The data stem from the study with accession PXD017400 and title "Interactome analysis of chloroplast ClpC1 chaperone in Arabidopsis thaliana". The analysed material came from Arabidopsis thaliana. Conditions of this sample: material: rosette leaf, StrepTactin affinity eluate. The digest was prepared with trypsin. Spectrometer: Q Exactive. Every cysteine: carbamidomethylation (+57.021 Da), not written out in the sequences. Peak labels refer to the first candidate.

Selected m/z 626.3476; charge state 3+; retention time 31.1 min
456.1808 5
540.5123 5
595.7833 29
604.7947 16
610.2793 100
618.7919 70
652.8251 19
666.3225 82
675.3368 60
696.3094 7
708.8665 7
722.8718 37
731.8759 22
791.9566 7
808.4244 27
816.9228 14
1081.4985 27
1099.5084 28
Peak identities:
  610.2793 b11-NH3²⁺
  666.3225 b12-H2O²⁺
  618.7919 b11²⁺
  675.3368 b12²⁺
  722.8718 b13-H2O²⁺
  1099.5084 b10
  808.4244 b7-H2O
  1081.4985 b10-H2O
  731.8759 b13²⁺
  816.9228 b15²⁺
  696.3094 b6-NH3
Plausible peptides:
  QLGHNYIGSEHLLLGLL, 90%
Molecular formula: C86H137N23O24; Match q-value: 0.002; Observed mass: 1876.021 Da; Order not fixed by the main ion series: Q1-E10, L14-G15